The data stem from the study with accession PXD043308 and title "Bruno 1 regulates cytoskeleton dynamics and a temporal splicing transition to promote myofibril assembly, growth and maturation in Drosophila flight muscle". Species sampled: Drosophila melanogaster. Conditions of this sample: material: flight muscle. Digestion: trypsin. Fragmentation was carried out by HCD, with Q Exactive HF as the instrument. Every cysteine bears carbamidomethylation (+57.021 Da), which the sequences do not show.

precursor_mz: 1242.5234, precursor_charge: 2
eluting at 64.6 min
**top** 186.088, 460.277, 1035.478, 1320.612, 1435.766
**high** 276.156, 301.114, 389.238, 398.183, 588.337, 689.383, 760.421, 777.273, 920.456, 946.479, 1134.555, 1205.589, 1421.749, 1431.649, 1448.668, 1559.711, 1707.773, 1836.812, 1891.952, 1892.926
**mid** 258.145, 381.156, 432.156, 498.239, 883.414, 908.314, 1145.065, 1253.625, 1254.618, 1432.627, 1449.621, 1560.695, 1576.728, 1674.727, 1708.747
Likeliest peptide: NADMSEEMQQDAVDCATQALEK
Reliability: 99%
Other contenders: none in contention
Error: +2.9 ppm
Share of listed intensity explained: 67%
Precursor neutral mass: 2483.032 Da
Residues whose order the peaks leave open: N1-A2, S5-E6, E21-K22
Peak identities: 186.088 b2, 258.145 y2-H2O, 276.156 y2, 301.114 b3, 389.238 y3, 432.156 b4, 460.277 y4, 588.337 y5, 689.383 y6, 760.421 y7, 777.273 b7, 908.314 b8, 920.456 y8, 1035.478 y9, 1134.555 y10, 1205.589 y11, 1320.612 y12, 1431.649 y13-NH3, 1448.668 y13, 1559.711 y14-NH3, 1576.728 y14, 1707.773 y15, 1836.812 y16